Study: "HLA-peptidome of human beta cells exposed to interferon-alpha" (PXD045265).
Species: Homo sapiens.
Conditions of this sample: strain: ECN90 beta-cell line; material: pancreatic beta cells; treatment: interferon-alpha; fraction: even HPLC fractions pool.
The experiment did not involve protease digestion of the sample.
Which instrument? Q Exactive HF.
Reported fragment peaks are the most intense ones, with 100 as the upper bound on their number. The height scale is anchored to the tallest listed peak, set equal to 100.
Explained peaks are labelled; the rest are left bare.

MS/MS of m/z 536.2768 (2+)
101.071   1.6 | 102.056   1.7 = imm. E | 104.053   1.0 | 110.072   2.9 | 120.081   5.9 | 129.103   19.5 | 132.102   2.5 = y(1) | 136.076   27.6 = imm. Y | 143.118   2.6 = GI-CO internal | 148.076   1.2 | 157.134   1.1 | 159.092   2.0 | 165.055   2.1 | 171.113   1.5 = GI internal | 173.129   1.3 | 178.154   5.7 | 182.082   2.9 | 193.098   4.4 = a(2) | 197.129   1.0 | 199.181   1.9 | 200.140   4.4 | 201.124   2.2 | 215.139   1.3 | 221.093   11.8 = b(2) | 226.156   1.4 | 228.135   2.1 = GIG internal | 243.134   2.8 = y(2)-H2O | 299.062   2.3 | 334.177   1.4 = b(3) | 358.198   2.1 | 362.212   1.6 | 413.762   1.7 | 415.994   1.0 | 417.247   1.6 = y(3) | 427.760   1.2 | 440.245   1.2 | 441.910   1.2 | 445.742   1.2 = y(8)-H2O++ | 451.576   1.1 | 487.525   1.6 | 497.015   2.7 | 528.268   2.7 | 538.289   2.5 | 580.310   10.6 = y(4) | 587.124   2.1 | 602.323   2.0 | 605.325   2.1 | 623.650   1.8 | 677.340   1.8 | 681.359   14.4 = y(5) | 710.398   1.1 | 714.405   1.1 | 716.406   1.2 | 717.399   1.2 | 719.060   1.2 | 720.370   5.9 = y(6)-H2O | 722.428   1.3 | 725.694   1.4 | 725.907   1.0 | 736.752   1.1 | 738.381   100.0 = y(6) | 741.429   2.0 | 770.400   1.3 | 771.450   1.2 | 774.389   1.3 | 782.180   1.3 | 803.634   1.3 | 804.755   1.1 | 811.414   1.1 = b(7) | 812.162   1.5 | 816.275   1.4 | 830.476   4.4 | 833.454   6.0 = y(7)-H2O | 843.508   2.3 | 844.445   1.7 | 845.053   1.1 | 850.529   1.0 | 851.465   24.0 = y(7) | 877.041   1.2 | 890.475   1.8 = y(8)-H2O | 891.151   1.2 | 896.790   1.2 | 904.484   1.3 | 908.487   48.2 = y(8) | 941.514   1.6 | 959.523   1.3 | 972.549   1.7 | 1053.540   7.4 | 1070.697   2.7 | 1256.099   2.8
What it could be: {"YGIGTYREI": "confident, 99%"}
Mods: none | Theoretical neutral mass: 1070.5397 Da | Precursor mass error: -0.6 ppm | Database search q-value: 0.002 | Source protein: V-type proton ATPase 116 kDa subunit a 1 (ATP6V0A1, Q93050) | Position in protein: 381-389 | Organism: Homo sapiens | Stretches of unproven order: none